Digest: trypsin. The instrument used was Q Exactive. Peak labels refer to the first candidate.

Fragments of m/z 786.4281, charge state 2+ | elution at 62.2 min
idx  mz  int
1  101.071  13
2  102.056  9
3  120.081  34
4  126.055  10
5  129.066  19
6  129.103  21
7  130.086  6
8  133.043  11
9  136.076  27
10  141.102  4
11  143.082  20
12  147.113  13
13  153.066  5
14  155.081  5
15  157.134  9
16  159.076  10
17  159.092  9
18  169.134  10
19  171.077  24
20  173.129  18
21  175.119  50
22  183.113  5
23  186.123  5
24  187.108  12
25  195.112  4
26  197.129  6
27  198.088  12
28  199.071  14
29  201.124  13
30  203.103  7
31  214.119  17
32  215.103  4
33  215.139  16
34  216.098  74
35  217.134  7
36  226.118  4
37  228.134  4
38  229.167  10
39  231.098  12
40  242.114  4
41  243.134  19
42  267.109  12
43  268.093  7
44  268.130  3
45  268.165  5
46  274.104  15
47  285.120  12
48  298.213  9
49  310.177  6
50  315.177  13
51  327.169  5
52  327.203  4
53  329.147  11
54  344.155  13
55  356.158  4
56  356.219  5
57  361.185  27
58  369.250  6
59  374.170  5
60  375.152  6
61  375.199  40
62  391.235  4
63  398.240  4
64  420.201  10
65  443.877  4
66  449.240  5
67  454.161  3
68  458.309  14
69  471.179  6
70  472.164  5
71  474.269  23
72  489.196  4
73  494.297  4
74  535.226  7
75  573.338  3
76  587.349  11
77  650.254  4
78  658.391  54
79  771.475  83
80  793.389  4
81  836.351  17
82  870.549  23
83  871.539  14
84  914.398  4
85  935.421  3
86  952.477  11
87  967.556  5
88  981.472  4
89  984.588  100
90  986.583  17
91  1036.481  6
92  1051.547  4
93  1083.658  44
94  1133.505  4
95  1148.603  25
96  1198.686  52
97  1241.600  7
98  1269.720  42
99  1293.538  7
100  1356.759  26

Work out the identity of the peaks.
| m/z | ion |
|---|---|
| 175.119 | y1 +R |
| 361.185 | y3 +GE |
| 474.269 | y4 +I |
| 587.349 | y5 +L |
| 658.391 | y6 +A |
| 771.475 | y7 +I |
| 870.549 | y8 +V |
| 984.588 | y9 +N |
| 1083.658 | y10 +V |
| 1198.686 | y11 +D |
| 1269.720 | y12 +A |
| 1356.759 | y13 +S |
| 216.098 | b2 +NT |
| 374.170 | b4 +SA |
| 489.196 | b5 +D |
| 344.155 | y3-NH3 |
| 967.556 | y9-NH3 |
| 198.088 | b2-H2O |
| 199.071 | b2-NH3 |
| 285.120 | b3-H2O |
| 356.158 | b4-H2O |
| 471.179 | b5-H2O |
| 472.164 | b5-NH3 |
| 159.076 | int SA |
| 186.123 | int VN-CO |
| 187.108 | int DV-CO |
| 214.119 | int VN |
| 215.103 | int DV |
| 274.104 | int SAD |
| 298.213 | int IAL |
| 327.203 | int NVI |
| 329.147 | int DVN |
| 375.152 | int TSAD |
| 398.240 | int NVIA |
| 102.056 | imm E |

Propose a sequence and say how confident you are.
NTSADVNVIALIGER (confident)

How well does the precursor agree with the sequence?
Against the calculated m/z of 786.4230, the error is +6.5 ppm.